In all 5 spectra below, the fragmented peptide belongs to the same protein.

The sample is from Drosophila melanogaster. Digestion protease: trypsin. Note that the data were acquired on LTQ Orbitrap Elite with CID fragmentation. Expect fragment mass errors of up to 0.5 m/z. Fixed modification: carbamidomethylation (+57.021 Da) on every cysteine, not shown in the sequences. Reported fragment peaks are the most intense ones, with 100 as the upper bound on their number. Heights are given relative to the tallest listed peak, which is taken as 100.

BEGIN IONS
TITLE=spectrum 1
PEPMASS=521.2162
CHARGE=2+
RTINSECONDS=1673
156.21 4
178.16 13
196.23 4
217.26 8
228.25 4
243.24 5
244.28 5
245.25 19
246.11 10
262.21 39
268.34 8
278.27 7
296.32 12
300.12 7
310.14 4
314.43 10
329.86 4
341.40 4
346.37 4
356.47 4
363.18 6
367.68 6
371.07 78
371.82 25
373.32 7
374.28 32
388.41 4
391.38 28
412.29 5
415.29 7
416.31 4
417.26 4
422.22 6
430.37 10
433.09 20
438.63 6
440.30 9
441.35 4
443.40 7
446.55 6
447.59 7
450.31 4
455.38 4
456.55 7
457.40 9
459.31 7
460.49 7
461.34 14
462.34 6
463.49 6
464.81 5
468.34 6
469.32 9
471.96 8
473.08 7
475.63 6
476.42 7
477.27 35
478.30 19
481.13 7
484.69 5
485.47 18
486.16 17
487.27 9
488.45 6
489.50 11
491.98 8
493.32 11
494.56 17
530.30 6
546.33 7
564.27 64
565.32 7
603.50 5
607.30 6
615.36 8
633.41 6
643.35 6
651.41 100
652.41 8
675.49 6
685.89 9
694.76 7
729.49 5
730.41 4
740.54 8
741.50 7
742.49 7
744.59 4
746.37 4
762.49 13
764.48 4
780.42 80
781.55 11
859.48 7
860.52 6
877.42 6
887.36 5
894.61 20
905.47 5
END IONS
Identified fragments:
y1 156.21
y2 243.24
y4 477.27
y5 564.27
y6 651.41
y7 780.42
b2 262.21
b3 391.38
b4 478.30
y3-H2O 296.32
y4-H2O 459.31
y5-H2O 546.33
y6-H2O 633.41
y7-H2O 762.49
y8-NH3 877.42
b2-H2O 244.28
b2-NH3 245.25
b3-H2O 373.32
b3-NH3 374.28
b4-NH3 461.34
a3 363.18
y6 13C 652.41
y7 13C 781.55
ID: FNESSYASH
Certainty: high

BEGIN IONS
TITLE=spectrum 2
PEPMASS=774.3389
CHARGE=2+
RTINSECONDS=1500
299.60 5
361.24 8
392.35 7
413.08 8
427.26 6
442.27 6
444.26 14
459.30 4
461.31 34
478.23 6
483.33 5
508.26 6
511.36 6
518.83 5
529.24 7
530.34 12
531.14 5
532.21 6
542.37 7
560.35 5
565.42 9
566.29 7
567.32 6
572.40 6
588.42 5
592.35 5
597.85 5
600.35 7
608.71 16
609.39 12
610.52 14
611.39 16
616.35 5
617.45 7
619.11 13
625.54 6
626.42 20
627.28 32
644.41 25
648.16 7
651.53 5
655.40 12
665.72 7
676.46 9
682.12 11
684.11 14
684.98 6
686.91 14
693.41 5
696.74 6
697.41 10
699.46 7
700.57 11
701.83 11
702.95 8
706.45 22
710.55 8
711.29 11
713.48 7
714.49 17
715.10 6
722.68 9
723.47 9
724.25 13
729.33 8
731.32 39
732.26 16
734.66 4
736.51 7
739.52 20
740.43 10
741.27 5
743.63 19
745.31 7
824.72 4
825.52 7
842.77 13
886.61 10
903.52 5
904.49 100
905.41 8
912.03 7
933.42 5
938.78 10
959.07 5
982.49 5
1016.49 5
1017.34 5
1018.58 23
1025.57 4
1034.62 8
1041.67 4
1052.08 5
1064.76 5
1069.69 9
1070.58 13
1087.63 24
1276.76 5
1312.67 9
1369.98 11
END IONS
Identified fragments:
y4 461.31
y5 532.21
y7 706.45
y9 904.49
y10 1018.58
b5 530.34
b6 644.41
b10 1016.49
b11 1087.63
b13 1312.67
y4-NH3 444.26
b6-H2O 626.42
b6-NH3 627.28
b7-H2O 723.47
b8-NH3 825.52
b11-H2O 1069.69
b11-NH3 1070.58
a6 616.35
a7 713.48
b5 13C 531.14
y9 13C 905.41
ID: VNNTTNPTSSAPQGC
Certainty: high

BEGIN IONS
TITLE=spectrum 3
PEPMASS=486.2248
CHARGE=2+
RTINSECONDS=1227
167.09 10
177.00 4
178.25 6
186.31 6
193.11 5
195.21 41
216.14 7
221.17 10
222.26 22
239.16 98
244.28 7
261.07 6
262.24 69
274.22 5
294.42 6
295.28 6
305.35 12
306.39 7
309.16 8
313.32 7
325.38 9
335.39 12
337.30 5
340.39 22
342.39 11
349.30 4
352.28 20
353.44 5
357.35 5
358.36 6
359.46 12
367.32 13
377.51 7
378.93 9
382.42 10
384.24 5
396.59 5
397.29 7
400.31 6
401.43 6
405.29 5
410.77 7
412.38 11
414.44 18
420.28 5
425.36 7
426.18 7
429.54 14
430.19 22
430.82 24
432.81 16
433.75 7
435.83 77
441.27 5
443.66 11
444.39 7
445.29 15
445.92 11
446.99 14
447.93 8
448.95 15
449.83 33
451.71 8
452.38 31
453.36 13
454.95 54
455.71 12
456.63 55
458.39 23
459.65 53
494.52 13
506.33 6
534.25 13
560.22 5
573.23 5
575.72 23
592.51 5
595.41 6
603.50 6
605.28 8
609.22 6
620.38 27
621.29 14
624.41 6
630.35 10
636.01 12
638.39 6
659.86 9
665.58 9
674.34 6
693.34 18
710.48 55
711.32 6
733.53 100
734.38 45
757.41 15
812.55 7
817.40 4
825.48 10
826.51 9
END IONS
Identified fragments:
y2 262.24
y4 506.33
y5 620.38
y6 733.53
y6(2+) 367.32
y7(2+) 435.83
b2 239.16
b3 352.28
b5 595.41
b6 710.48
b7 825.48
y2-H2O 244.28
b2-H2O 221.17
b6-NH3 693.34
b3 13C 353.44
y5 13C 621.29
b6 13C 711.32
y6 13C 734.38
ID: THLNEDDK
Certainty: high

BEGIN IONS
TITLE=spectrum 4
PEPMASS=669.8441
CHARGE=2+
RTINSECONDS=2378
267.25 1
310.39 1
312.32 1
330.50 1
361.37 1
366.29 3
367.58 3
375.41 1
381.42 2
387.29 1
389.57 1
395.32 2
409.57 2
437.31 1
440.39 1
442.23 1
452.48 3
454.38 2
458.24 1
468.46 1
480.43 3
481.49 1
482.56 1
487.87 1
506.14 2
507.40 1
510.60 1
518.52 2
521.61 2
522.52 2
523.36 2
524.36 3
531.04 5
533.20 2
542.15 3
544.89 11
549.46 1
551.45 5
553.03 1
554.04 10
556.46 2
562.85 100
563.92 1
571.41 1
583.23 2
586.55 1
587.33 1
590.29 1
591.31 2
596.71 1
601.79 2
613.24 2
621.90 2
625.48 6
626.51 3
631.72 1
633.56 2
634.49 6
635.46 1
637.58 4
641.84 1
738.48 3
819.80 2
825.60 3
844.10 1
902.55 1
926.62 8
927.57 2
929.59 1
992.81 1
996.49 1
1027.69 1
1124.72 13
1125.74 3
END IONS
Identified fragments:
y4 524.36
y5 625.48
y6 738.48
y7 825.60
y10 1124.72
y10(2+) 562.85
y10-H2O(2+) 554.04
y5 13C 626.51
y10 13C 1125.74
ID: TIPTTSLTEM(ox)TK
Certainty: high

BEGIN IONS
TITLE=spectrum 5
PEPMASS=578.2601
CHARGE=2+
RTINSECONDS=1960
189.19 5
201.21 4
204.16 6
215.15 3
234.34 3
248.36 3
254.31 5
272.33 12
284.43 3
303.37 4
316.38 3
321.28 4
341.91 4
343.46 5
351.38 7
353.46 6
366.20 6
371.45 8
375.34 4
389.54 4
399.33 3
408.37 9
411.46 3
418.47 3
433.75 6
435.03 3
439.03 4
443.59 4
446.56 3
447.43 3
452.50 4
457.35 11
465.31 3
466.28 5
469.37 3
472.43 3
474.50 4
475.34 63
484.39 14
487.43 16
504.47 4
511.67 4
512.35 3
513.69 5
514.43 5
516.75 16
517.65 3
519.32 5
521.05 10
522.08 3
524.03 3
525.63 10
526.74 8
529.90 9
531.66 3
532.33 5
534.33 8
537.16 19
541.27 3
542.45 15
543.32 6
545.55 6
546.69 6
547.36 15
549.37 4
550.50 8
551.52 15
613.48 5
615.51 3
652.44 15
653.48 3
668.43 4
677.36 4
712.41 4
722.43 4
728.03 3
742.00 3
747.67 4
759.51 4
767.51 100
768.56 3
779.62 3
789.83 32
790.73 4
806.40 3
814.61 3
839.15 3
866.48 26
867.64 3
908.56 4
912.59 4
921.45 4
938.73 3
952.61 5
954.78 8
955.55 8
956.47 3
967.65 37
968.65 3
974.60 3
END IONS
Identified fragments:
y2 204.16
y3 351.38
y4 408.37
y5 537.16
y6 652.44
y7 767.51
y8 866.48
y9 967.65
y9(2+) 484.39
b2 189.19
b5 504.47
b9 952.61
y9-H2O(2+) 475.34
b3-H2O 272.33
y6 13C 653.48
y7 13C 768.56
y8 13C 867.64
y9 13C 968.65
ID: STTVDDEGFGK
Certainty: high

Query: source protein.
Protein timeless (tim, P49021).

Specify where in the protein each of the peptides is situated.
VNNTTNPTSSAPQGC (410-424), FNESSYASH (451-459), THLNEDDK (704-711), TIPTTSLTEMTK (871-882), STTVDDEGFGK (1237-1247).

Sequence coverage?
4%, that is 55 of 1398 residues.